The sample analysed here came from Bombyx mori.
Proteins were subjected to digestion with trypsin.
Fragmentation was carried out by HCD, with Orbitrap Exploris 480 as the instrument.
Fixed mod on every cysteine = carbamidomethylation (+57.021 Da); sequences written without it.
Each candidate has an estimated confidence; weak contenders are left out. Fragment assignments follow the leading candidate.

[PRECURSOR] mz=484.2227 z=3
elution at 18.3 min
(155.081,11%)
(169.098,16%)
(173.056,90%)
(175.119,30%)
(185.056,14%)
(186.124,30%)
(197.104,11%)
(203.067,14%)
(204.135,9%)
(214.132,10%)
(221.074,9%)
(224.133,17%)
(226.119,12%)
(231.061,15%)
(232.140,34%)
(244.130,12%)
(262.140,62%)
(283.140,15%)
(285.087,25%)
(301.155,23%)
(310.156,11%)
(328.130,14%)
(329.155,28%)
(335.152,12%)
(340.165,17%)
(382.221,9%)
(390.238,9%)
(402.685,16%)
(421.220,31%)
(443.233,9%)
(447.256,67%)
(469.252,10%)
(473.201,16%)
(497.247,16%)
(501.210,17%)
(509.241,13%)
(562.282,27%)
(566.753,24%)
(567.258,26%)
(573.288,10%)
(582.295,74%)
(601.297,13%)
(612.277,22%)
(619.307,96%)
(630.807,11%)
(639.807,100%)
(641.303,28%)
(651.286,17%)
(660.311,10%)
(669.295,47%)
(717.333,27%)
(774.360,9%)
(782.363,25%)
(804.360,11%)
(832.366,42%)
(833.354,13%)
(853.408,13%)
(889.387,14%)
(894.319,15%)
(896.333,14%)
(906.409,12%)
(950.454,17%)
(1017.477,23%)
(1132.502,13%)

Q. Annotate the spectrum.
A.
  262.140 y(2)
  390.238 y(3)
  447.256 y(4)
  224.133 y(4) 2+
  562.282 y(5)
  619.307 y(6)
  310.156 y(6) 2+
  782.363 y(7)
  853.408 y(8)
  950.454 y(9)
  582.295 y(11) 2+
  639.807 y(12) 2+
  173.056 b(2)
  501.210 b(5)
  669.295 b(7)
  335.152 b(7) 2+
  832.366 b(8)
  889.387 b(9)
  244.130 y(2)-H2O
  601.297 y(6)-H2O
  301.155 y(6)-H2O 2+
  573.288 y(11)-H2O 2+
  630.807 y(12)-H2O 2+
  651.286 b(7)-H2O
  641.303 a(7)
  804.360 a(8)
  169.098 int PA
  186.124 int GK
  203.067 int DD-CO
  214.132 int GR
  231.061 int DD
  329.155 int DGR
  382.221 int GRPA

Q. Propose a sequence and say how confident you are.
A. GDDGRPAYGDGKDK
Confidence: very strong
Runners-up: none close

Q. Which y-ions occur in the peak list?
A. y2, y3, y4, y5, y6, y7, y8, y9, y11 and y12.